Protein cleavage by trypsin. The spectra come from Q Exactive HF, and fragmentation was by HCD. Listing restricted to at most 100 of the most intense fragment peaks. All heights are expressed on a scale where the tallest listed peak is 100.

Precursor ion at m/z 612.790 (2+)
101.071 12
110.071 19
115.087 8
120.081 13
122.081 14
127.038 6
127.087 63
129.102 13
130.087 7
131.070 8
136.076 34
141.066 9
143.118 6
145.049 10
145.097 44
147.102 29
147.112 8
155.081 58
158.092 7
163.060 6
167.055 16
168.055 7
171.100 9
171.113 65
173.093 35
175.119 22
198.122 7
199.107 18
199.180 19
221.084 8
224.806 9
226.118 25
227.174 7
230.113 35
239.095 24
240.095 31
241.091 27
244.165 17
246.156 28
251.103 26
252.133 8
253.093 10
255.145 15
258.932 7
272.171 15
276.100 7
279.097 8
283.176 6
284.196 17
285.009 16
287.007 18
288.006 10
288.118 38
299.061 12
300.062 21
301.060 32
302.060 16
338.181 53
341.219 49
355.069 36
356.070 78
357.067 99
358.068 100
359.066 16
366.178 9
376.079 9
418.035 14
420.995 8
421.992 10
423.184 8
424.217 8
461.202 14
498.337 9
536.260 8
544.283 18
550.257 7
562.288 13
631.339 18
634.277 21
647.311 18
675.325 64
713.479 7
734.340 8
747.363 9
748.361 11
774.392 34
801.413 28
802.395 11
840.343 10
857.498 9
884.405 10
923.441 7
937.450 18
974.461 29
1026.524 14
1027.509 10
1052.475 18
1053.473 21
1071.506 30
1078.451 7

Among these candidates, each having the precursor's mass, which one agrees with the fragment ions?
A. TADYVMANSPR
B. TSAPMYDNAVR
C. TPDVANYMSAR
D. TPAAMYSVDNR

The peptide is TADYVMANSPR (A). Matches (b and y ions) = 10 for A, 1 for B, 3 for C and 3 for D.

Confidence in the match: almost certain
Fragment annotation:
175.119: y1
272.171: y2
544.283: y5
675.325: y6
774.392: y7
937.450: y8
1052.475: y9
173.093: b2
288.118: b3
550.257: b5
158.092: y1-NH3
255.145: y2-NH3
155.081: b2-H2O
145.097: a2
136.076: imm. Y
1053.473: y9 iso1